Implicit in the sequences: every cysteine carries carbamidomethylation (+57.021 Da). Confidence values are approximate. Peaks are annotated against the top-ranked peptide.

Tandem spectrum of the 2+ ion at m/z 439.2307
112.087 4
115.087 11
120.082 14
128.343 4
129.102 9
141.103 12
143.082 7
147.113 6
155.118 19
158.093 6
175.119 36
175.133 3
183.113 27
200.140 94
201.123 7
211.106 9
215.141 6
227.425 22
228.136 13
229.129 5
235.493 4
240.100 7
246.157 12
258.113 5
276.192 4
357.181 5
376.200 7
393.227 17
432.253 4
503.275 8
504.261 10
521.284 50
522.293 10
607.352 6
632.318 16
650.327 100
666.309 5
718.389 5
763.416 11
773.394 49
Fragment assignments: 175.119 y1, 246.157 y2, 393.227 y3, 521.284 y4, 650.327 y5, 763.416 y6, 228.136 b2, 357.181 b3, 158.093 y1-NH3, 229.129 y2-NH3, 376.200 y3-NH3, 503.275 y4-H2O, 504.261 y4-NH3, 632.318 y5-H2O, 211.106 b2-NH3, 200.140 a2, 112.087 immonium R-NH3, 120.082 immonium F
Peptide: NLEQFAR, 99%
Modified residues: none
Chemical formula: C38H60N12O12
Calculated mass: 876.4454 Da
Error: +1.7 ppm
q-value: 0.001
Protein match: ATP-dependent RNA helicase DDX24 (DDX24, Q9GZR7)
Species: Homo sapiens

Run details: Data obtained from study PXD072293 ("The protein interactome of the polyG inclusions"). The origin of the sample is Homo sapiens. Peptides were produced with trypsin as the protease. Precursors were fragmented using HCD; instrument: timsTOF Pro.